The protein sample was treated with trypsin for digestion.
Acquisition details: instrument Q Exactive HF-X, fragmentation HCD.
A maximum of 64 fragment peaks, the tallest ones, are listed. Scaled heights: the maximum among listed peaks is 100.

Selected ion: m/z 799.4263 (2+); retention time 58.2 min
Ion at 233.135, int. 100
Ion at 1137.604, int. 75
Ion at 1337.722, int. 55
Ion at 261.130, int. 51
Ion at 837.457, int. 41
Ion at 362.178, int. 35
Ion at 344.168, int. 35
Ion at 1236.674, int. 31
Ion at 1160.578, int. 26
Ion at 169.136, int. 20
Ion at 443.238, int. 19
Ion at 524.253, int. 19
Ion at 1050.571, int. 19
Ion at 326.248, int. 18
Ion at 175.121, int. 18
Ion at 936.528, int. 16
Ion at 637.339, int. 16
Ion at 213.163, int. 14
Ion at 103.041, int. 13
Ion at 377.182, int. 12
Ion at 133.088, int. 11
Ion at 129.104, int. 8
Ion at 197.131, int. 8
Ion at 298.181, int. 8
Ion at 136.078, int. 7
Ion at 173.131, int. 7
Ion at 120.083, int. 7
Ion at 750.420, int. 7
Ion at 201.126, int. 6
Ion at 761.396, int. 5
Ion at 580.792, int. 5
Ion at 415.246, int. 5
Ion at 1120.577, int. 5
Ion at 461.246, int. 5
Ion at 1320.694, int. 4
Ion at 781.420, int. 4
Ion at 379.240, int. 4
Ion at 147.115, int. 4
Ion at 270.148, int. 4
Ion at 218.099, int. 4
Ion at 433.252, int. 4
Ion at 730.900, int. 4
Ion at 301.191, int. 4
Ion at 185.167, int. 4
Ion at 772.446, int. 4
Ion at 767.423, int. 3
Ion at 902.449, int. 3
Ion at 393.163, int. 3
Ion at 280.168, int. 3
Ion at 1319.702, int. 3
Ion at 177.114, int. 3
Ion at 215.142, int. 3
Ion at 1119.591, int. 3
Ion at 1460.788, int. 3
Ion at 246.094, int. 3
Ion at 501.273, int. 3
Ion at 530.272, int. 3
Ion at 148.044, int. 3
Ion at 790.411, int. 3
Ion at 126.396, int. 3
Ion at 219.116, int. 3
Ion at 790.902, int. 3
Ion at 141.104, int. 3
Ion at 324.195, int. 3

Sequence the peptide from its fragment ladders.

From precursor m/z 799.4263 and charge 2+, the neutral mass comes to 1596.838 Da.

The y-ion series, read from the C-terminus, with a start of 19.018 (water plus a proton):
y1 175.121: +156.103 = R
y3 377.182: +202.061 = possibly A + M, or D + S (order not shown)
y4 524.253: +147.071 = F
y5 637.339: +113.086 = L/I
y6 750.420: +113.081 = L/I
y7 837.457: +87.037 = S
y8 936.528: +99.071 = V
y9 1050.571: +114.043 = N
y10 1137.604: +87.033 = S
y11 1236.674: +99.070 = V
y12 1337.722: +101.048 = T
Gap from the last y ion to MH+: 260.12 = possibly L/I + M(+15.99), or P + Y (order not shown)

b series, N-terminal residue first, counted from a proton (1.007):
b2 261.130: +260.123 = possibly L/I + M(+15.99), or P + Y (order not shown)
b3 362.178: +101.048 = T
b4 461.246: +99.068 = V
b(n) 761.396: +300.150 = a gap (residues unknown)

The steps fix [gap 260.123]TVSNVSLLF[gap 202.061]R, where a mass stands for residues that they leave open. L is written for L/I.

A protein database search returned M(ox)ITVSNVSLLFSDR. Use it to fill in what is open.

260.123 Da is M(ox)I, whose residues add up to 260.119.
202.061 Da is SD, whose residues add up to 202.059.
The whole peptide comes to 1596.818 Da, against 1596.838 measured.

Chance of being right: 99%
Peak annotations:
a2 233.135
y10 1137.604
y12 1337.722
b2 261.130
y7 837.457
b3 362.178
b3-H2O 344.168
y11 1236.674
b4-H2O 443.238
y4 524.253
y9 1050.571
y1 175.121
y8 936.528
y5 637.339
y3 377.182
b2-CH4SO 197.131
b3-CH4SO 298.181
int TV-CO 173.131
imm. F 120.083
y6 750.420
int TV 201.126
b7 761.396
y10-NH3 1120.577
b4 461.246
y12-NH3 1320.694
a4 433.252
prec-CH4SO++ 767.423
y12-H2O 1319.702
int IT 215.142
y10-H2O 1119.591
b5-H2O 530.272